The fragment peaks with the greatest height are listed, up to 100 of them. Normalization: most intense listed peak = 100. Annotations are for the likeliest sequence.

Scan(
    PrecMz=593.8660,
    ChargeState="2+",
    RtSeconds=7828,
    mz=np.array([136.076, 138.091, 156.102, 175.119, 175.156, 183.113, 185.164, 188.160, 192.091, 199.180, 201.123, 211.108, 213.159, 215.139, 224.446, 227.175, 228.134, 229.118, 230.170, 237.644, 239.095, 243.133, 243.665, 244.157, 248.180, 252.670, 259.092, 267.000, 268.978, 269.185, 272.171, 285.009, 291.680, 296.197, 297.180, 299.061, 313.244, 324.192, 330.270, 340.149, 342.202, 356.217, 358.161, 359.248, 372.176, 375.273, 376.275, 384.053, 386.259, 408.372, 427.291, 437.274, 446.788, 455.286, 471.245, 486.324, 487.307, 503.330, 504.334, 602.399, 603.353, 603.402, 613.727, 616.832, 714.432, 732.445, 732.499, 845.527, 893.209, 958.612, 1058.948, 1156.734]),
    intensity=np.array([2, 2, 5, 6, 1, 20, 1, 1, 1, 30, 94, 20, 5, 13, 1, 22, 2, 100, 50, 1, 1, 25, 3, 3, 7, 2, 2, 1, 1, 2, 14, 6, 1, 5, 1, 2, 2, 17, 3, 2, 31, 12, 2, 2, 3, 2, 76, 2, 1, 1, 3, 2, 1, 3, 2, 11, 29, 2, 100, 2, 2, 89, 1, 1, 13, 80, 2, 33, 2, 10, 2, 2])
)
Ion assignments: 376.275 [y1 +K(tmt)], 504.334 [y2 +Q], 603.402 [y3 +V], 732.445 [y4 +E], 845.527 [y5 +L], 958.612 [y6 +L], 229.118 [b2 +EV], 342.202 [b3 +L], 455.286 [b4 +L], 359.248 [y1-NH3], 486.324 [y2-H2O], 487.307 [y2-NH3], 714.432 [y4-H2O], 211.108 [b2-H2O], 324.192 [b3-H2O], 437.274 [b4-H2O], 201.123 [a2], 427.291 [a4], 185.164 [VL-CO internal], 199.180 [LL-CO internal], 213.159 [VL internal], 215.139 [LE-CO internal], 227.175 [LL internal], 228.134 [VQ internal], 243.133 [LE internal], 356.217 [LLE internal], 230.170 [tag ion]
Match: EVLLEVQK(tmt) [99%]
PTMs: a TMT 6/10/11-plex tag on K8 | Formula: C51[13C]4H96N11[15N]O16 | Calculated monoisotopic mass: 1185.7172 Da | Error: +0.2 ppm | Share of listed intensity explained: 87% | Source protein: Protein kinase C and casein kinase substrate in neurons protein 2 (PACSIN2, Q9UNF0) | Position in protein: 246-253 | Observed mass: 1185.717 Da | Order not shown by the fragments: E1-V2

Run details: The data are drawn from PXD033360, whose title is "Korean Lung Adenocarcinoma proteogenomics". Organism: Homo sapiens. Experimental condition: material: lung tissue; clinical group: never-smoker lung adenocarcinoma without EGFR or ALK alteration; extract: tryptic peptides, high-pH reversed-phase fraction, global proteome; fraction: 22. Protease: trypsin. Which instrument and fragmentation? Q Exactive and HCD.